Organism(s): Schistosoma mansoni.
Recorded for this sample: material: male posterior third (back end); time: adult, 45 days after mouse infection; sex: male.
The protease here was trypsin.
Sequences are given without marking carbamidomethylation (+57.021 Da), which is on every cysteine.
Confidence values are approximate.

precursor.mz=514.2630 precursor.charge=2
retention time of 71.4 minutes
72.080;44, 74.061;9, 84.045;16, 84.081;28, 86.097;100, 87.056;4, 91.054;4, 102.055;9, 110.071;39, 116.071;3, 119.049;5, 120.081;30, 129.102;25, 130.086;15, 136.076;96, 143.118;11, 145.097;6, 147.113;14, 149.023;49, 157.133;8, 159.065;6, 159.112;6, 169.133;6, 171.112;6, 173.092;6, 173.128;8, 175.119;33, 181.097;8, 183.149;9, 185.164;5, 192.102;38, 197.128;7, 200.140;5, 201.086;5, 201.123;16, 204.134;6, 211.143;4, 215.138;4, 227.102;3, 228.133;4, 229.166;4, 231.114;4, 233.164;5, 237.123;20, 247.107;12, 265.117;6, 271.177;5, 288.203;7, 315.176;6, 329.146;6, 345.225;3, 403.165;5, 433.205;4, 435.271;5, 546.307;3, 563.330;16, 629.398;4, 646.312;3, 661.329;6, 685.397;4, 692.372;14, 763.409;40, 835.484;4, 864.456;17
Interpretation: YTAEQFLR
Probability correct: 99%
Error: -1.9 ppm
Precursor neutral mass: 1026.511 Da
Fragment assignments: y1 = 175.119 | y2 = 288.203 | y3 = 435.271 | y4 = 563.330 | y5 = 692.372 | y6 = 763.409 | y7 = 864.456 | b2 = 265.117 | y2-NH3 = 271.177 | y4-NH3 = 546.307 | b2-H2O = 247.107 | a2 = 237.123 | internal TA-CO = 145.097 | internal TA = 173.092 | internal AE = 201.086 | internal AEQ = 329.146 | imm. T = 74.061 | imm. E-H2O = 84.045 | imm. L/I = 86.097 | imm. E = 102.055 | imm. F = 120.081 | imm. Y = 136.076